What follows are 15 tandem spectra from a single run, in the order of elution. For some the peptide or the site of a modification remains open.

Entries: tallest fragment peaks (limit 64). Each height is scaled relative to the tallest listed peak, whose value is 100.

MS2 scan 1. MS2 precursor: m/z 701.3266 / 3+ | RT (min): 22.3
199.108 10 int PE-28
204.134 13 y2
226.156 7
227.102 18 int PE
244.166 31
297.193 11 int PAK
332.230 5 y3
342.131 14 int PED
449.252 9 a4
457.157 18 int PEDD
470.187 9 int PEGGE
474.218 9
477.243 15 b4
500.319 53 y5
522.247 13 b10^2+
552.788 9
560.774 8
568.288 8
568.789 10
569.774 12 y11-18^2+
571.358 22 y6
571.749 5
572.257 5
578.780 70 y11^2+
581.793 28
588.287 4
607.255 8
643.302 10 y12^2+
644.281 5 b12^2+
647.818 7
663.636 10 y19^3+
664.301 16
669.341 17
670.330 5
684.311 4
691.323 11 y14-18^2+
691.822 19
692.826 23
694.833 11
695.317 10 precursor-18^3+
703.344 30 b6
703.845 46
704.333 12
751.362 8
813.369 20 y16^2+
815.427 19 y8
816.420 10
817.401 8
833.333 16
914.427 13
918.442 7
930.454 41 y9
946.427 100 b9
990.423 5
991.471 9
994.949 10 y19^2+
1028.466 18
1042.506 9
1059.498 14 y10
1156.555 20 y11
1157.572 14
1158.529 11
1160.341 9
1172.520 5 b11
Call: LPEHPEGGEPEDDEAPAKGK (99%)
Calculated monoisotopic mass: 2100.9600 Da
Bond coverage: 12 of 19
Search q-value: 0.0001

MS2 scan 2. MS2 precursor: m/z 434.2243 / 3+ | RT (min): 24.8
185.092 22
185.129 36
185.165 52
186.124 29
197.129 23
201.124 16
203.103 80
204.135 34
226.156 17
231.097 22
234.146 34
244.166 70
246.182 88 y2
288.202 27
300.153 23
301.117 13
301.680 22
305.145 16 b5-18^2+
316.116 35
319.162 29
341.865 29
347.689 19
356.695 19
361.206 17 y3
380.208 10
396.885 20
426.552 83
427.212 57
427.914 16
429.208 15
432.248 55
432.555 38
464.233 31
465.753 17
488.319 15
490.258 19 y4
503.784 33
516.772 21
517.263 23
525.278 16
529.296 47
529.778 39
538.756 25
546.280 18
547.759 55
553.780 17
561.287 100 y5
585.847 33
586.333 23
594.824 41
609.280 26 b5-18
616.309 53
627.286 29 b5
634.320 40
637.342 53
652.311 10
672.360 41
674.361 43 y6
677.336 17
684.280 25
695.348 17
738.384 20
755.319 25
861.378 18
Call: LQHM(+15.99)TLAEDVK (99%)
Calculated monoisotopic mass: 1299.6493 Da
Bond coverage: 5 of 10
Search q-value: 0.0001

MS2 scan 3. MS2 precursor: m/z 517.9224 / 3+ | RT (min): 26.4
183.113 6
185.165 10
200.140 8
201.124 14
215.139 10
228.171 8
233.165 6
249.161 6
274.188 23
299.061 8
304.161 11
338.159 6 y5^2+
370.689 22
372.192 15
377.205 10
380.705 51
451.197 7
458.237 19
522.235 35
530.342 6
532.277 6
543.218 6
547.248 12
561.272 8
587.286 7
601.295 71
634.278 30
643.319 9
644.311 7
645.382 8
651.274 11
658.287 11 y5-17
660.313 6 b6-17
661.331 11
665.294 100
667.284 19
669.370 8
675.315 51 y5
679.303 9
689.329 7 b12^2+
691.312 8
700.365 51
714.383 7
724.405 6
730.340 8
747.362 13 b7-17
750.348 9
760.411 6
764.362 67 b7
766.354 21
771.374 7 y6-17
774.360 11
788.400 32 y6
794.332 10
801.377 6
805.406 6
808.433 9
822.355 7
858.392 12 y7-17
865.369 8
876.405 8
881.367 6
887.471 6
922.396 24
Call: AFRQSSSLMTHMR (40%); or another sequence or form (60%)

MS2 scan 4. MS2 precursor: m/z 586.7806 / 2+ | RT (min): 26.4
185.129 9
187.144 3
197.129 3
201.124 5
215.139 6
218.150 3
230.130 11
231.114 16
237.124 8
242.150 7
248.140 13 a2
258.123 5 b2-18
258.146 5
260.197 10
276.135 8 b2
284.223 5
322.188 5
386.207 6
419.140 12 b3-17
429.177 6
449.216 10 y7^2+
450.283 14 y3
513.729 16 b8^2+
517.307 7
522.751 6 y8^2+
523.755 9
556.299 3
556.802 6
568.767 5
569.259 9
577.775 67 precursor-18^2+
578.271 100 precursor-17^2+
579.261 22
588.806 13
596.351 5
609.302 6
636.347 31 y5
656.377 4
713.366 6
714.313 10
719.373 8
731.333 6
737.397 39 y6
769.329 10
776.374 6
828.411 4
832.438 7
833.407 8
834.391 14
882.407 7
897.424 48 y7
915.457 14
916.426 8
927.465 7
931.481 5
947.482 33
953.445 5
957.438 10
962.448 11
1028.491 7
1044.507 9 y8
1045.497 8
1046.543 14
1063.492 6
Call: QFC(+57.02)TGEFRK (99%)
Calculated monoisotopic mass: 1171.5444 Da
Bond coverage: 6 of 8
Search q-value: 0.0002

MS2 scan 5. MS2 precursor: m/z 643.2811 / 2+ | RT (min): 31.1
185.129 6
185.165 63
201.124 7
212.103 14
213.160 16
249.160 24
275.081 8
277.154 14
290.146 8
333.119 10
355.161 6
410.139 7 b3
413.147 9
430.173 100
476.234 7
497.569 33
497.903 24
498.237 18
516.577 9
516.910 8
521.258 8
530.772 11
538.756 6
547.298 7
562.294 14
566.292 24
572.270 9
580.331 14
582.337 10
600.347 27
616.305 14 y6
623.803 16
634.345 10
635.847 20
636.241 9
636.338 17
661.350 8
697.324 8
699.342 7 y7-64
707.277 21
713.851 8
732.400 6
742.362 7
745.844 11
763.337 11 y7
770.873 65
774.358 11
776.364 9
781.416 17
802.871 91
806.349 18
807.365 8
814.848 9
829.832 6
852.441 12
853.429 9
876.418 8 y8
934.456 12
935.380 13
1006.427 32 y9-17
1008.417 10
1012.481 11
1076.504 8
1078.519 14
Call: FDM(+15.99)LM(+15.99)SPEGAR (90%)
Calculated monoisotopic mass: 1284.5479 Da
Bond coverage: 3 of 10
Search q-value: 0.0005

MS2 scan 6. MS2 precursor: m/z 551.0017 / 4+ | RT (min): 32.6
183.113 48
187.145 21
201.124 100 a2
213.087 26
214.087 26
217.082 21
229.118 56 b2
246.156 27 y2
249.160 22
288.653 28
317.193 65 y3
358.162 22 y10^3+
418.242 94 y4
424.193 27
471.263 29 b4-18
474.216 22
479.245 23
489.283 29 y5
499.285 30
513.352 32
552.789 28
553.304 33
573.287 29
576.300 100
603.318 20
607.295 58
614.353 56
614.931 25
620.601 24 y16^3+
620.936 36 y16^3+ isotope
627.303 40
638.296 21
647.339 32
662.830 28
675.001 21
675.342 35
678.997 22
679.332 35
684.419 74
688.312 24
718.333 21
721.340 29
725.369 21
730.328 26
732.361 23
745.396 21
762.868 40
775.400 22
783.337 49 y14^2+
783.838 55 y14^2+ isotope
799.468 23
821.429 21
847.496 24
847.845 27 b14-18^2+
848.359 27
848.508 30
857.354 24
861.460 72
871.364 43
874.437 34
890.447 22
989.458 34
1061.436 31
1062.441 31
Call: EVIFM(+15.99)SDKYHDSDEATAAR (90%)
Calculated monoisotopic mass: 2199.9743 Da
Bond coverage: 8 of 18
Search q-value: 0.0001

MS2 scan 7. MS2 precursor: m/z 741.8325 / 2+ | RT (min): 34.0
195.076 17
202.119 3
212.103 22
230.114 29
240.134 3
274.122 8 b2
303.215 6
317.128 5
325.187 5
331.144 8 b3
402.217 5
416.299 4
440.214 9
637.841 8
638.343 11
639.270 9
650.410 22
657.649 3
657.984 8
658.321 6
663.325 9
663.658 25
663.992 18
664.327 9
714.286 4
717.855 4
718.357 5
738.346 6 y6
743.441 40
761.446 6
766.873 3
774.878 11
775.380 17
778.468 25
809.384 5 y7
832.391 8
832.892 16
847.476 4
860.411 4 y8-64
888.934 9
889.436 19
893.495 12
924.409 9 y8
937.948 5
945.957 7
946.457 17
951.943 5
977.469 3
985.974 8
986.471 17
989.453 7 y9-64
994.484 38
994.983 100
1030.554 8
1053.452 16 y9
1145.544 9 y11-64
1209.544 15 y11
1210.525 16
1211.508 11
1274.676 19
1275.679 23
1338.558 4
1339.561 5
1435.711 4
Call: IC(+57.02)GVEDAVSEM(+15.99)TR (90%)
Calculated monoisotopic mass: 1481.6490 Da
Bond coverage: 6 of 12
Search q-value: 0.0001

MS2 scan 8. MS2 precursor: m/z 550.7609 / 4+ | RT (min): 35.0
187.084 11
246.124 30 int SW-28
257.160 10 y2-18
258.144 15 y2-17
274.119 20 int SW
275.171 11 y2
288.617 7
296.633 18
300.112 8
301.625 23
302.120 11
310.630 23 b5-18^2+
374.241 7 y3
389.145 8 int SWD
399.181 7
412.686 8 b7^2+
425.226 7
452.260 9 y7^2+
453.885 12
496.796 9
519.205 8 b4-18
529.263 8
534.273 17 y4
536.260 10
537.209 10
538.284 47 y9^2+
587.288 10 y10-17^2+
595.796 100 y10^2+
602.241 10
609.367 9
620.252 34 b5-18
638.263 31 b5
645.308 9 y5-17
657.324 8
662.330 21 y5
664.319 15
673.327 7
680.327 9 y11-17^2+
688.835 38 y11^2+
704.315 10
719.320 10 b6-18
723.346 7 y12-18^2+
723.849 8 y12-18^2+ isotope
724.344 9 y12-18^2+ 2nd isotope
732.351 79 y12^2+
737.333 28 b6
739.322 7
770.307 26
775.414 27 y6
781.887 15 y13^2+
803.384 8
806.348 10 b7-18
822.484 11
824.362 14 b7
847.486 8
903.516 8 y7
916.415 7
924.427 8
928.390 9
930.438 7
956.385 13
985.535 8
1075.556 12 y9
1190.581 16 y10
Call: KC(+57.02)M(+15.99)TTVSWDGDKLQC(+57.02)VQK (99%)
Calculated monoisotopic mass: 2199.0122 Da
Bond coverage: 11 of 17
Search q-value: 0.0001

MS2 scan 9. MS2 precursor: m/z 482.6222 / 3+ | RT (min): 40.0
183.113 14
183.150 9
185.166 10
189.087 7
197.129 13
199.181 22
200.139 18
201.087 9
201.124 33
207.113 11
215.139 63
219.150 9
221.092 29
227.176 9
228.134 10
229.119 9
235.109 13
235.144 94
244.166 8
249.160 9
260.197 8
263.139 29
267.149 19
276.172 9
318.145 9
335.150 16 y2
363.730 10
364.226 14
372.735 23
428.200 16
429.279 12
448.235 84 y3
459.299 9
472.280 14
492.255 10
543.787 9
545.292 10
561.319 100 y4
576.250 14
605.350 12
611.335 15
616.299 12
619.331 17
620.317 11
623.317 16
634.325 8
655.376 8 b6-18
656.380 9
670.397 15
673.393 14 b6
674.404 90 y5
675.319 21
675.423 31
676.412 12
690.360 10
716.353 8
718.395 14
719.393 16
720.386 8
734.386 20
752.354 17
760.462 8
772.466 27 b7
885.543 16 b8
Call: KVKTDTVLILC(+57.02)R (90%)
Calculated monoisotopic mass: 1444.8436 Da
Bond coverage: 5 of 11
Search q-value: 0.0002

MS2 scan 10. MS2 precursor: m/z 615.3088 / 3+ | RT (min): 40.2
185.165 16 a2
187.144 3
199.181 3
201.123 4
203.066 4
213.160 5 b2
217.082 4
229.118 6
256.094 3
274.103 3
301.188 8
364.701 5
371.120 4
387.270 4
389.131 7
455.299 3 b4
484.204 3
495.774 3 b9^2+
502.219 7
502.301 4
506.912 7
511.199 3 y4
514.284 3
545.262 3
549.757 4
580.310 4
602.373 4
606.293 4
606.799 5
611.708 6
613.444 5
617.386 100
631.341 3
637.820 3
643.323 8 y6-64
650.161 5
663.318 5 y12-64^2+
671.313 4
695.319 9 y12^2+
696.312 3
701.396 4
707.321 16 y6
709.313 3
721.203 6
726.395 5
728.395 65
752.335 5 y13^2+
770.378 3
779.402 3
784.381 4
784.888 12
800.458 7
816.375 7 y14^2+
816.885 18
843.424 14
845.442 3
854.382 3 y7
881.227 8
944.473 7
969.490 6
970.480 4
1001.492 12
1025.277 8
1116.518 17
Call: VIKNPVSDHFPVGC(+57.02)M(+15.99)K (90%)
Calculated monoisotopic mass: 1842.9121 Da
Bond coverage: 6 of 15
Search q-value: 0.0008

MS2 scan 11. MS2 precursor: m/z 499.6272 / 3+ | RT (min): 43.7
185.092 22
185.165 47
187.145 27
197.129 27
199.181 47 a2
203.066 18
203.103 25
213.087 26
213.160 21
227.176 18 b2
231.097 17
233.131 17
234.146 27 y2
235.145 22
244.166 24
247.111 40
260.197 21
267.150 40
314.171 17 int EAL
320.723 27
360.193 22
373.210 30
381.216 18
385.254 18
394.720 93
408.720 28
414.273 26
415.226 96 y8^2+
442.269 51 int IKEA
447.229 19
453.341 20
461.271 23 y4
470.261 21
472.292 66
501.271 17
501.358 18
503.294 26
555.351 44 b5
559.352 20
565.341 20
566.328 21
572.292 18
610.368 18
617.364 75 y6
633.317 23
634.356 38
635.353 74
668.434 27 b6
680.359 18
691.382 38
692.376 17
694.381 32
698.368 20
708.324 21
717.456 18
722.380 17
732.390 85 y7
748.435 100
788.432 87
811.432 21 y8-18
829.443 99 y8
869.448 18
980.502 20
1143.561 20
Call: IIKEALPDGVNISK (99%)
Calculated monoisotopic mass: 1495.8610 Da
Bond coverage: 7 of 13
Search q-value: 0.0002

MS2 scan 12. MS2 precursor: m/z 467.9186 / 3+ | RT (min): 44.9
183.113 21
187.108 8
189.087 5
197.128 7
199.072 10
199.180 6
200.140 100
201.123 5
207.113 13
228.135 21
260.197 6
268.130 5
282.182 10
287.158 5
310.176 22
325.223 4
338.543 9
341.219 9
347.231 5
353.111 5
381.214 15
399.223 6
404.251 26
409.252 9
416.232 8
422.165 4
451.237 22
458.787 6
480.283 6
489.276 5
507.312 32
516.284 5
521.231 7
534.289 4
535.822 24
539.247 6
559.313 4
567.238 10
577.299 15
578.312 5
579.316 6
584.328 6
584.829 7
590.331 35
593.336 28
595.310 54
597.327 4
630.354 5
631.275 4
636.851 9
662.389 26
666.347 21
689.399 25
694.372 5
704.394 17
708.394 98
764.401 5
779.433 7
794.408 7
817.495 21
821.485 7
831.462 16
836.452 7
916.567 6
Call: no peptide assigned

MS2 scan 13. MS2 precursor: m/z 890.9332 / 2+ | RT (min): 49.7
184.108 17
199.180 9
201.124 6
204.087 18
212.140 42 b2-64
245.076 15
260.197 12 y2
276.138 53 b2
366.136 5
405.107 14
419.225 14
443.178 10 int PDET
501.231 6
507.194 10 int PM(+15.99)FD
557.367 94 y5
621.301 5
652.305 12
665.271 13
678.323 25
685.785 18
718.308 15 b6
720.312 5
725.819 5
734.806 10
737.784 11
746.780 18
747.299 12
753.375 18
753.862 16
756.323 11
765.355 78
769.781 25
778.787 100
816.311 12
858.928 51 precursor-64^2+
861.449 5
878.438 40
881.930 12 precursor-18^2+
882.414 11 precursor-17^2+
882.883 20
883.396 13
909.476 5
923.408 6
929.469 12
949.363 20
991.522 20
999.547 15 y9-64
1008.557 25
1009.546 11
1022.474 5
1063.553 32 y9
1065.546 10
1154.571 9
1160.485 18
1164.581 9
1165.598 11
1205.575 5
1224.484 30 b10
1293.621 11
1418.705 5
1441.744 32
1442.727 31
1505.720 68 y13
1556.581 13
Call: M(+15.99)KPDETPM(+15.99)FDPSLLK (90%)
Calculated monoisotopic mass: 1779.8423 Da
Bond coverage: 4 of 14
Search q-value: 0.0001

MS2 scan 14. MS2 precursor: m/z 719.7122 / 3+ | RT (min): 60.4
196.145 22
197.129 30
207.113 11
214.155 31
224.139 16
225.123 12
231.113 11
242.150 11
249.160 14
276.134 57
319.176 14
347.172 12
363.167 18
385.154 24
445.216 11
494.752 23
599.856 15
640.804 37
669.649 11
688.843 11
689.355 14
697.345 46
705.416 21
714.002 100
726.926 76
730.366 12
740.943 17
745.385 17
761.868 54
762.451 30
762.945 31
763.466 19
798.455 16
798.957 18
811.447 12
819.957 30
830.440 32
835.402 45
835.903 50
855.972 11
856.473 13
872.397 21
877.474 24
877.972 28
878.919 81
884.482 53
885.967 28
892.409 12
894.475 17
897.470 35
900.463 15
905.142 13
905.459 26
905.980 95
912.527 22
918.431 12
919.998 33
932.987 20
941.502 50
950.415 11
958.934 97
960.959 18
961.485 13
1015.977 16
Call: no reliable match

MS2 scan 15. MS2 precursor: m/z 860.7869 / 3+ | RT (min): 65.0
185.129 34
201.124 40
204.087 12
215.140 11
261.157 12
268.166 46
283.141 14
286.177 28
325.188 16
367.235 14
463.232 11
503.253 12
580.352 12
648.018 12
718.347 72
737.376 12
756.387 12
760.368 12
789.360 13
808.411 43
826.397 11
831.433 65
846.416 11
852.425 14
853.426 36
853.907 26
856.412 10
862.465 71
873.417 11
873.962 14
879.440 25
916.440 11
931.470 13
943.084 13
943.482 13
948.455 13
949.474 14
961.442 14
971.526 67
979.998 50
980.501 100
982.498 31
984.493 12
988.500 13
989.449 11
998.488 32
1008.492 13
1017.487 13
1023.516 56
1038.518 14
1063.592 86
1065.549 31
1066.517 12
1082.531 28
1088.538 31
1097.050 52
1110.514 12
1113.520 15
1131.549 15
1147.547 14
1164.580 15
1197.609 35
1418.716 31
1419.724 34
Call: no peptide assigned

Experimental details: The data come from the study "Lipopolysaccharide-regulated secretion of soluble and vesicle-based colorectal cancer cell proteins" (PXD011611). Sample: Homo sapiens. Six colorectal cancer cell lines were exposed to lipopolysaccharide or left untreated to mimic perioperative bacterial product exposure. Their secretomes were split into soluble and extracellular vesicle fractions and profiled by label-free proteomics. Digestion of the proteins employed trypsin. Instrument: Q Exactive (fragmentation by HCD).